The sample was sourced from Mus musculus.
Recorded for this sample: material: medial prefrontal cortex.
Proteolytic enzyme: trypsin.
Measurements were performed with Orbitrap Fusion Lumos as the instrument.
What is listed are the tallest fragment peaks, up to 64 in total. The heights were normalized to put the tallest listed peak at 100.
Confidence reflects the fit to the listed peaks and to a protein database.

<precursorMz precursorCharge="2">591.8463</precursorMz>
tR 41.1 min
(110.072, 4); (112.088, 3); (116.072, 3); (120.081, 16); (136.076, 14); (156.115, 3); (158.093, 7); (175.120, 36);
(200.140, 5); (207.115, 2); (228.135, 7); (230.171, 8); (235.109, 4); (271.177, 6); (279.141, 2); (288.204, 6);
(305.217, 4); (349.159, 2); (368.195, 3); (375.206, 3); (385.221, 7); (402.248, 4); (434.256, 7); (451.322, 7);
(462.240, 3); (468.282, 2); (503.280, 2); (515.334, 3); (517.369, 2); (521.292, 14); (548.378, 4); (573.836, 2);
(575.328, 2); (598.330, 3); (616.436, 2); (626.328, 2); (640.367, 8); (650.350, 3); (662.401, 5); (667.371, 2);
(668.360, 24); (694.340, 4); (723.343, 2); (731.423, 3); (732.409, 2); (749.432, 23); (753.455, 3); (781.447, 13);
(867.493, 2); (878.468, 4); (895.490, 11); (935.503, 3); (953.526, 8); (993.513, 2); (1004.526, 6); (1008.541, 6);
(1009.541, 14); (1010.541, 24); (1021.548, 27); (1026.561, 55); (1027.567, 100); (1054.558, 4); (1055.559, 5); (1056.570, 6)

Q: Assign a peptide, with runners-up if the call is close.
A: (+304.21)-ESFLNLR (0.99)

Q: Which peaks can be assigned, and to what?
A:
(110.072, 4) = unassigned; (112.088, 3) = imm R-NH3; (116.072, 3) = unassigned; (120.081, 16) = imm F; (136.076, 14) = unassigned; (156.115, 3) = unassigned; (158.093, 7) = y1-NH3; (175.120, 36) = y1;
(200.140, 5) = unassigned; (207.115, 2) = unassigned; (228.135, 7) = unassigned; (230.171, 8) = unassigned; (235.109, 4) = unassigned; (271.177, 6) = y2-NH3; (279.141, 2) = unassigned; (288.204, 6) = y2;
(305.217, 4) = whole tag; (349.159, 2) = unassigned; (368.195, 3) = unassigned; (375.206, 3) = int FLN; (385.221, 7) = y3-NH3; (402.248, 4) = y3; (434.256, 7) = b1; (451.322, 7) = unassigned;
(462.240, 3) = int SFLN; (468.282, 2) = unassigned; (503.280, 2) = b2-H2O; (515.334, 3) = y4; (517.369, 2) = unassigned; (521.292, 14) = b2; (548.378, 4) = unassigned; (573.836, 2) = unassigned;
(575.328, 2) = unassigned; (598.330, 3) = unassigned; (616.436, 2) = unassigned; (626.328, 2) = unassigned; (640.367, 8) = a3; (650.350, 3) = b3-H2O; (662.401, 5) = y5; (667.371, 2) = unassigned;
(668.360, 24) = b3; (694.340, 4) = unassigned; (723.343, 2) = unassigned; (731.423, 3) = y6-H2O; (732.409, 2) = y6-NH3; (749.432, 23) = y6; (753.455, 3) = a4; (781.447, 13) = b4;
(867.493, 2) = a5; (878.468, 4) = b5-NH3; (895.490, 11) = b5; (935.503, 3) = unassigned; (953.526, 8) = unassigned; (993.513, 2) = unassigned; (1004.526, 6) = unassigned; (1008.541, 6) = unassigned;
(1009.541, 14) = unassigned; (1010.541, 24) = unassigned; (1021.548, 27) = unassigned; (1026.561, 55) = unassigned; (1027.567, 100) = unassigned; (1054.558, 4) = unassigned; (1055.559, 5) = unassigned; (1056.570, 6) = unassigned

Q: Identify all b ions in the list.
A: b1, b2, b3, b4 and b5.

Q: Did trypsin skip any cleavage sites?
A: Missed cleavages: none.